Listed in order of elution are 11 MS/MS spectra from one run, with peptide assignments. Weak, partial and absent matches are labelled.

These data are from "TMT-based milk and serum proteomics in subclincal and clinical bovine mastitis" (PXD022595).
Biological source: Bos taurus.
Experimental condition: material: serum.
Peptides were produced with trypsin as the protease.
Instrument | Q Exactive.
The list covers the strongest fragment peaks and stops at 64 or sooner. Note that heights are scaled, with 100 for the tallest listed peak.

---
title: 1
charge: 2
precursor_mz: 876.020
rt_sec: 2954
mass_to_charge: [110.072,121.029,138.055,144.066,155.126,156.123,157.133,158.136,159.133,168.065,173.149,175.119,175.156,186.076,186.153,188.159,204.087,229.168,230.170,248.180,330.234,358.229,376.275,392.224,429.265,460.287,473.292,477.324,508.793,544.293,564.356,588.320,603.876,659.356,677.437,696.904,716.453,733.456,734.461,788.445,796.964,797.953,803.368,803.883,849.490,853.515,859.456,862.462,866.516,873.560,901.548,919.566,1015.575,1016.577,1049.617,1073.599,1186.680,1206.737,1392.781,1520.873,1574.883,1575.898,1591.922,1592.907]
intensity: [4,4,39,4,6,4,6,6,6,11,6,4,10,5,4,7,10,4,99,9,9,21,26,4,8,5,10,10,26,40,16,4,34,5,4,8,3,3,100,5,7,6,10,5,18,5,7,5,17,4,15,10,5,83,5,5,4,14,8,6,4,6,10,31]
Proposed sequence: (tmt)-QADK(tmt)N(deam)GISTK(tmt) picked at isotope +1
Match confidence: high, 90%
Competing matches: none in contention
Elemental formula: C67[13C]12H135N16[15N]3O24
Intensity explained: 66%
Neutral mass: 1750.025 Da (M+1 peak)
Order not shown by the fragments: none
Ions assigned: cleaved tag = 230.170, a1 = 330.234, b1 = 358.229, y1 = 376.275, b2 = 429.265, internal-DK(tmt) = 473.292, y2 = 477.324, b5(2+) = 508.793, b3 = 544.293, y3 = 564.356, internal-DK(tmt)N(deam) = 588.320, y7(2+) = 603.876, internal-ADK(tmt)N(deam) = 659.356, y4 = 677.437, y9(2+) = 696.904, y5-H2O = 716.453, y5 = 734.461, y6 = 849.490, parent-H2O(2+) = 866.516, a4 = 873.560, b4 = 901.548, b5 = 1016.577, b6 = 1073.599, b7 = 1186.680, y7 = 1206.737

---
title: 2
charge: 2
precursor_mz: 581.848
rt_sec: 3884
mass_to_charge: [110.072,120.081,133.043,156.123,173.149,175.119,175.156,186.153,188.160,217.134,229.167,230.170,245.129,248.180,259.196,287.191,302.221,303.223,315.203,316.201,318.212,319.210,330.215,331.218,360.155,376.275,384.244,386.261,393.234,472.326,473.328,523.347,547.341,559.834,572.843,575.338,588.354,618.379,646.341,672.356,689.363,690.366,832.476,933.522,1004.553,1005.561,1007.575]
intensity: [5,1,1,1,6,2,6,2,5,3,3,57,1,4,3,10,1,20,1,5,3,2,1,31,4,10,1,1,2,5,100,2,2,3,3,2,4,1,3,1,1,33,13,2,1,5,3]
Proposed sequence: (tmt)-GLFHFRR picked at isotope +1
Match confidence: very low, 35%
Competing matches: none in contention
Neutral mass: 1161.681 Da (M+1 peak)
Ions assigned: imm(H) = 110.072, imm(F) = 120.081, y1 = 175.119, cleaved tag = 230.170, a1 = 259.196, b1 = 287.191, y2 = 331.218, b3 = 547.341, parent-NH3(2+) = 572.843

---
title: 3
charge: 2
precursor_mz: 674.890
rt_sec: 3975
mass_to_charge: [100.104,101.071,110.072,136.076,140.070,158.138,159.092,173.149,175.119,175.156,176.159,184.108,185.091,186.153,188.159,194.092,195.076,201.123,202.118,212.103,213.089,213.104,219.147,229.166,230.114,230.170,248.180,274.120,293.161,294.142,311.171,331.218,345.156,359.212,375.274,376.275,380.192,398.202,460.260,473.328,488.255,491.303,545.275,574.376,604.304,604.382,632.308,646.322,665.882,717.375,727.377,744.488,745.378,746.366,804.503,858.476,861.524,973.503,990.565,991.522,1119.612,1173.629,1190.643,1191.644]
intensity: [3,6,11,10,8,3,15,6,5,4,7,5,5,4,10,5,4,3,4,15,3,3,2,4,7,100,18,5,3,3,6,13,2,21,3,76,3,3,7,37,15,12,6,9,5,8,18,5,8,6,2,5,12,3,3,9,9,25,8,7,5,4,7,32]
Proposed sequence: (tmt)-EEGSLLDK(tmt)
Match confidence: very high, 99%
Competing matches: none in contention
Elemental formula: C53[13C]8H103N11[15N]2O20
Intensity explained: 50%
Neutral mass: 1347.765 Da
Order not shown by the fragments: none
Ions assigned: cleaved tag = 230.170, a1 = 331.218, b1 = 359.212, y1 = 376.275, a2 = 460.260, b2 = 488.255, y2 = 491.303, b3 = 545.275, y3 = 604.382, b4 = 632.308, parent-H2O(2+) = 665.882, b5-H2O = 727.377, y5 = 804.503, b6 = 858.476, y6 = 861.524, b7 = 973.503, y7 = 990.565

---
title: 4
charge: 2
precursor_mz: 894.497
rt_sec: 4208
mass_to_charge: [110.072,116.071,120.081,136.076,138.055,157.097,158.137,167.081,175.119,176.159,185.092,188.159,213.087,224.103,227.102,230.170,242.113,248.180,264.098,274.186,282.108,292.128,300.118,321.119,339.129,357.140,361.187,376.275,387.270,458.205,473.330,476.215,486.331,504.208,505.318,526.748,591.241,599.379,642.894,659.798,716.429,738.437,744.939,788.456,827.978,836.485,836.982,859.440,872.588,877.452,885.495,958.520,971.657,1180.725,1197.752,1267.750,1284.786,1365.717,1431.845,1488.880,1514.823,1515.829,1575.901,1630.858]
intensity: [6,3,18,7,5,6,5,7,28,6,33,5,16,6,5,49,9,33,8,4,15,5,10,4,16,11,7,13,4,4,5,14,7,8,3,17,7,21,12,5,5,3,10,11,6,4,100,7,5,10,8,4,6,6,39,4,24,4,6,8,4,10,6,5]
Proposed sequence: DPSGFSPEVQK(tmt)IVR
Match confidence: very high, 99%
Competing matches: none in contention
Elemental formula: C77[13C]4H131N20[15N]O24
Intensity explained: 72%
Neutral mass: 1786.979 Da
Order not shown by the fragments: P7-E8, Q10-K11
Ions assigned: imm(F) = 120.081, y1 = 175.119, a2 = 185.092, b2 = 213.087, internal-PSG-H2O = 224.103, internal-PE = 227.102, cleaved tag = 230.170, internal-PSG = 242.113, y2 = 274.186, b3-H2O = 282.108, internal-SGF = 292.128, b3 = 300.118, b4-H2O = 339.129, b4 = 357.140, y3 = 387.270, a5 = 476.215, b5 = 504.208, b6 = 591.241, y8(2+) = 599.379, y9(2+) = 642.894, y10(2+) = 716.429, y11(2+) = 744.939, y12(2+) = 788.456, y13-H2O(2+) = 827.978, y13(2+) = 836.982, y5 = 872.588, parent-H2O(2+) = 885.495, y6 = 971.657, y8-NH3 = 1180.725, y8 = 1197.752, y9-NH3 = 1267.750, y9 = 1284.786, y10 = 1431.845, y11 = 1488.880, y12 = 1575.901

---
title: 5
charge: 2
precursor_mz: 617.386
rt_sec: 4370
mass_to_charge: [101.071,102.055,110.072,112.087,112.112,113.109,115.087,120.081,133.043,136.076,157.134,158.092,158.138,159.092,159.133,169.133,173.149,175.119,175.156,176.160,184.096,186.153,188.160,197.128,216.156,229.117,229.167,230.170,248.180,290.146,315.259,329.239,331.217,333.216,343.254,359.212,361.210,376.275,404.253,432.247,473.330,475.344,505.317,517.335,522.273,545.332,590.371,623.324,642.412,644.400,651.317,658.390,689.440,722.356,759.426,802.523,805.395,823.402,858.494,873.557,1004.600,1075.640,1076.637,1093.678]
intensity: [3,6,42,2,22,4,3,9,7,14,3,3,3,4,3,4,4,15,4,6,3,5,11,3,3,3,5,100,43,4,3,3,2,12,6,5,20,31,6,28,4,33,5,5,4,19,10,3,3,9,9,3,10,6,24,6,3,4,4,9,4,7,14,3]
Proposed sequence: (tmt)-MAIVDVK(tmt)
Match confidence: very high, 99%
Competing matches: none in contention
Elemental formula: C50[13C]8H102N10[15N]2O14S
Intensity explained: 50%
Neutral mass: 1232.757 Da
Order not shown by the fragments: none
Ions assigned: cleaved tag = 230.170, a1 = 333.216, b1 = 361.210, y1 = 376.275, a2 = 404.253, b2 = 432.247, y2 = 475.344, a3 = 517.335, b3 = 545.332, y3 = 590.371, b4 = 644.400, y4 = 689.440, b5 = 759.426, y5 = 802.523, b6 = 858.494, y6 = 873.557

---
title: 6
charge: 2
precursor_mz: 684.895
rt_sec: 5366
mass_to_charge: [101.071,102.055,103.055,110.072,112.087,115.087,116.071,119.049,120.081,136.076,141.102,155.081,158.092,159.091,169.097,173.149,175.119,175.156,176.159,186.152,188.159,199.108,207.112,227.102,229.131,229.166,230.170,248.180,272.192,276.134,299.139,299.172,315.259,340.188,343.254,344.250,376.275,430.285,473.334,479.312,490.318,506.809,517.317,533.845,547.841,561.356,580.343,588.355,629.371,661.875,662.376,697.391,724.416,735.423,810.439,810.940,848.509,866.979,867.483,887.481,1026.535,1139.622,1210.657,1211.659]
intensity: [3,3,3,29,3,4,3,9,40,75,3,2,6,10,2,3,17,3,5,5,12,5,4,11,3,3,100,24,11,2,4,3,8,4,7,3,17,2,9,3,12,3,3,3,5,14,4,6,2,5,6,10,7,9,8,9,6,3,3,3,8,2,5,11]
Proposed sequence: (tmt)-ISSAFLFGAAR
Match confidence: high, 85%
Competing matches: none in contention
Elemental formula: C61[13C]4H102N15[15N]O16
Intensity explained: 36%
Neutral mass: 1367.775 Da
Order not shown by the fragments: F7-A10
Ions assigned: imm(R-NH3) = 112.087, imm(F) = 120.081, y1-NH3 = 158.092, y1 = 175.119, y2-NH3 = 229.131, cleaved tag = 230.170, a1 = 315.259, b1 = 343.254, b2 = 430.285, b3 = 517.317, b4 = 588.355, b5 = 735.423, b6 = 848.509, y10 = 1026.535

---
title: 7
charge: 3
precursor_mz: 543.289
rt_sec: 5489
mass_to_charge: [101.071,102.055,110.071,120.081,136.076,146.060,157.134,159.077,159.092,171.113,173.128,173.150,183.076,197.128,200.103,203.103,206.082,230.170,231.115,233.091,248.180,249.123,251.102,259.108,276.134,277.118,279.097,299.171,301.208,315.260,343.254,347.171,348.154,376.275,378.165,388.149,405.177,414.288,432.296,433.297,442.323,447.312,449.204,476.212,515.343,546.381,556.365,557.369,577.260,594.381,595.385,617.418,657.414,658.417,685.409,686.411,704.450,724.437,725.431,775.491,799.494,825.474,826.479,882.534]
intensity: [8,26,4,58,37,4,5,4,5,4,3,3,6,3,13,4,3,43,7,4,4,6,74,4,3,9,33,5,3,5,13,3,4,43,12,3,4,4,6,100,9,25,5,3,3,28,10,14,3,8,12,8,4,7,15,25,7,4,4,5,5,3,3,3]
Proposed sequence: DYVAQFEASALGK(tmt)
Match confidence: very high, 99%
Competing matches: none in contention
Elemental formula: C71[13C]4H115N16[15N]O23
Intensity explained: 69%
Neutral mass: 1626.845 Da
Order not shown by the fragments: D1-Y2, F6-E7
Ions assigned: imm(Q) = 101.071, imm(E) = 102.055, imm(F) = 120.081, imm(Y) = 136.076, internal-AS = 159.077, internal-VA = 171.113, internal-AQ = 200.103, cleaved tag = 230.170, internal-FE-CO = 249.123, a2 = 251.102, internal-FE-H2O = 259.108, internal-QF = 276.134, internal-FE = 277.118, b2 = 279.097, internal-VAQ = 299.171, internal-AQF = 347.171, internal-FEA = 348.154, y1 = 376.275, b3 = 378.165, internal-QFE = 405.177, y2 = 433.297, b4 = 449.204, internal-AQFE = 476.212, y3 = 546.381, b5 = 577.260, y4 = 617.418, y5 = 704.450, y6 = 775.491

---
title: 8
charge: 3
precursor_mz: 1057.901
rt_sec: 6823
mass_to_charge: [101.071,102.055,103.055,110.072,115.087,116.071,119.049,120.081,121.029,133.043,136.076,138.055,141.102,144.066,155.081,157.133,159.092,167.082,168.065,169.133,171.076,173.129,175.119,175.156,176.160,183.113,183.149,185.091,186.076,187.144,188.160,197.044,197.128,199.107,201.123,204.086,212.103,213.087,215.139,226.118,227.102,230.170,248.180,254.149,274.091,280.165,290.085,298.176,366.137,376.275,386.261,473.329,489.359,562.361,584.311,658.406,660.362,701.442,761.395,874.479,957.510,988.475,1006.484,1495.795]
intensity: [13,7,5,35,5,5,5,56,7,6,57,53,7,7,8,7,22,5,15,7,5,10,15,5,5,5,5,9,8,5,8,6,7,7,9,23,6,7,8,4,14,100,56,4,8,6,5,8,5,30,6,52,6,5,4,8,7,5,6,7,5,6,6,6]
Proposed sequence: (tmt)-EVTSESGSIVVSGLTPGVEYVYTISVLR picked at isotope +1
Match confidence: low, 60%
Competing matches: none in contention
Neutral mass: 3170.681 Da (M+1 peak)
Ions assigned: imm(E) = 102.055, imm(Y) = 136.076, y1 = 175.119, cleaved tag = 230.170, b8-H2O = 988.475, b8 = 1006.484, y13 = 1495.795

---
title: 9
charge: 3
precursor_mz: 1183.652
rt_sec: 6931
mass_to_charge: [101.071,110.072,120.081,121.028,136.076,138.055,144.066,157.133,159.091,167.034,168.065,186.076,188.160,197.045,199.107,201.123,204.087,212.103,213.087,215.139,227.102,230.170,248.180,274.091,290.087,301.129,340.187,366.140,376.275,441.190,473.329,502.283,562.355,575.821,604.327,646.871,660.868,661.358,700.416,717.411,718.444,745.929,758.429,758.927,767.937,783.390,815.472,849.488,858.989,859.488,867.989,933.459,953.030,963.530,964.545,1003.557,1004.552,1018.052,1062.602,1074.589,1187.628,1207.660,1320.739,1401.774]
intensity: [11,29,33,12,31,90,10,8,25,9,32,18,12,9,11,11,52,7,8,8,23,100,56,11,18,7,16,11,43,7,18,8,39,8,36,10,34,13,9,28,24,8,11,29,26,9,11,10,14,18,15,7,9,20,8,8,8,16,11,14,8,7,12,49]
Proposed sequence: (tmt)-ILEDVK(tmt)QDDYLNFILFSGDVTTWK(tmt) picked at isotope +2
Match confidence: low, 55%
Competing matches: none in contention
Neutral mass: 3547.934 Da (M+2 peak)
Ions assigned: imm(Q) = 101.071, imm(F) = 120.081, imm(Y) = 136.076, imm(W) = 159.091, cleaved tag = 230.170, y1 = 376.275, y2 = 562.355, b4 = 700.416, b12(2+) = 953.030, b13-NH3(2+) = 1018.052, b14-NH3(2+) = 1074.589

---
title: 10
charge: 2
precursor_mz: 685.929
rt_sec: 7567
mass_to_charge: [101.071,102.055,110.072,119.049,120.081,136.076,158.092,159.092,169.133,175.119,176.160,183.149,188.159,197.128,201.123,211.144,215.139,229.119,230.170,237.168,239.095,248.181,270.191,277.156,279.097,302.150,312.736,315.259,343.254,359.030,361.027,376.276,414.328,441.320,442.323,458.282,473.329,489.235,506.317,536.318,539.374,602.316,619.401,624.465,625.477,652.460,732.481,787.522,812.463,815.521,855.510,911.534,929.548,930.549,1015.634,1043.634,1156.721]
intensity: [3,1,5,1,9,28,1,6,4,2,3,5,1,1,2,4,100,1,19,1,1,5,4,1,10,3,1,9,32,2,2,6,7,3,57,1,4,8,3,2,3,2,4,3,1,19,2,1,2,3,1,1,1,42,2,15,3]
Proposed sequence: (tmt)-LVPIYDLIPV
Match confidence: very high, 99%
Competing matches: none in contention
Elemental formula: C65[13C]4H112N11[15N]O16
Intensity explained: 81%
Neutral mass: 1369.843 Da
Order not shown by the fragments: P9-V10
Ions assigned: imm(Y) = 136.076, internal-PI-CO = 183.149, y2-H2O = 197.128, internal-DL-CO = 201.123, internal-PI = 211.144, y2 = 215.139, internal-DL = 229.119, cleaved tag = 230.170, internal-IY = 277.156, internal-YD = 279.097, a1 = 315.259, b1 = 343.254, a2 = 414.328, b2 = 442.323, internal-PIYD = 489.235, b3 = 539.374, internal-PIYDL = 602.316, a4 = 624.465, b4 = 652.460, b5 = 815.521, b6 = 930.549, a7 = 1015.634, b7 = 1043.634, b8 = 1156.721

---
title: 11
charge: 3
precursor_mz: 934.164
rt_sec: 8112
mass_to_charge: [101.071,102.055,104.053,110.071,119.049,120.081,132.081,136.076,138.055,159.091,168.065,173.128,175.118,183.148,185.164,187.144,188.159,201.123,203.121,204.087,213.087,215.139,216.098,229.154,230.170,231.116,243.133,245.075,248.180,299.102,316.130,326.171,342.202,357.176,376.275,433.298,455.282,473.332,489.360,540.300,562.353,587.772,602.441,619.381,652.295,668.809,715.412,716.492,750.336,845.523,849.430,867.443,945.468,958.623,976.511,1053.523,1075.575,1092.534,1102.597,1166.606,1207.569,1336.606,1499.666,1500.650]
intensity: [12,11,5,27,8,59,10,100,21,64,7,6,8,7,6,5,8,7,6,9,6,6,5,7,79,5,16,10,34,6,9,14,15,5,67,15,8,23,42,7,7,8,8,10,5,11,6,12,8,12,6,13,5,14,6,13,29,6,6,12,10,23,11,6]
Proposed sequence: (tmt)-YFPETWIWELIPLDM(ox)WGK(tmt) picked at isotope +2
Match confidence: moderate, 65%
Competing matches: (tmt)-YFPETWIW(ox)ELIPLDMWGK(tmt) picked at isotope +2 [very low, 20%]
Neutral mass: 2799.470 Da (M+2 peak)
Ions assigned for the leading candidate: imm(E) = 102.055, imm(M) = 104.053, imm(F) = 120.081, imm(Y) = 136.076, imm(W) = 159.091, cleaved tag = 230.170, internal-PLD = 326.171, y1 = 376.275, y2 = 433.298, b2 = 540.300, y3 = 619.381, b5-H2O = 849.430, b5 = 867.443, y6-H2O = 976.511, b6 = 1053.523, b7 = 1166.606